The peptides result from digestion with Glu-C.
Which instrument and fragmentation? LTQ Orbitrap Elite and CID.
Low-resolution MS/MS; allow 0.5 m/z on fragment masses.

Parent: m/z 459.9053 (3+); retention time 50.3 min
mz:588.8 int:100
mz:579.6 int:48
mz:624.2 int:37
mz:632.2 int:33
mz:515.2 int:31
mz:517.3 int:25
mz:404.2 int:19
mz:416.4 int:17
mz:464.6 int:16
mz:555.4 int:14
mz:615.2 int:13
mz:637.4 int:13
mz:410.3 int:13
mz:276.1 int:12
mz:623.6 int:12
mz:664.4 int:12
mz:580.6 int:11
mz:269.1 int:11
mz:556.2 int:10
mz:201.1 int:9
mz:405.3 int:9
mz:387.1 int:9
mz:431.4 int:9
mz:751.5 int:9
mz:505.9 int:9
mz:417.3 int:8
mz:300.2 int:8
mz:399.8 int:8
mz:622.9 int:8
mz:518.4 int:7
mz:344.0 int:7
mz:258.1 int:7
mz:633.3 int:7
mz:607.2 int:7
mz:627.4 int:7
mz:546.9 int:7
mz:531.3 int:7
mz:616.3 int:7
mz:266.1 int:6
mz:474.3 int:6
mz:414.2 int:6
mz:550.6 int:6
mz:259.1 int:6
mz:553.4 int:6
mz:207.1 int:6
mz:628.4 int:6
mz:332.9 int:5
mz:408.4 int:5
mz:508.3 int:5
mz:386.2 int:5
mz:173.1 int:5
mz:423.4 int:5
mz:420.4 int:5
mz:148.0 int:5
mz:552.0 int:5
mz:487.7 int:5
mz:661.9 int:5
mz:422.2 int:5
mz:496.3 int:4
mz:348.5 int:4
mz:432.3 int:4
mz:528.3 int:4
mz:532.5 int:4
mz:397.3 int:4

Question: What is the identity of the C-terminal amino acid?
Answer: E, glutamate.

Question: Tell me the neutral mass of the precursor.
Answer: Take the m/z, subtract 1.00728, multiply what remains by 3, and you get 1376.694 Da.

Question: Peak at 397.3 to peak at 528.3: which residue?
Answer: The gap amounts to 131.0; the matching residue is methionine (M) at residue mass 131.0.

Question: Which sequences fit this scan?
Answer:
- MHKMVSFIKQE (0.99)

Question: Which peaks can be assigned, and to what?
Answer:
| m/z | ion |
|---|---|
| 148.0 | y1 |
| 258.1 | y2-H2O |
| 269.1 | b2 |
| 276.1 | y2 |
| 397.3 | b3 |
| 404.2 | y3 |
| 416.4 | y10 3+ |
| 431.4 | b7 2+ |
| 517.3 | y4 |
| 518.4 | y4 13C |
| 528.3 | b4 |
| 552.0 | b9 2+ |
| 555.4 | y9 2+ |
| 624.2 | y10 2+ |
| 627.4 | b5 |
| 664.4 | y5 |
| 751.5 | y6 |

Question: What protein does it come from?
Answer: V-type proton ATPase subunit E (vma4, O13687), residues 12 to 22.

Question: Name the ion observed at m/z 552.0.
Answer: m/z 552.0 = b9 2+; the first 9 residues (MHKMVSFIK), charge 2+.

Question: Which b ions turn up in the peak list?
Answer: b2, b3, b4, b5, b7 and b9.

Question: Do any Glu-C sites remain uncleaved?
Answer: Zero missed sites.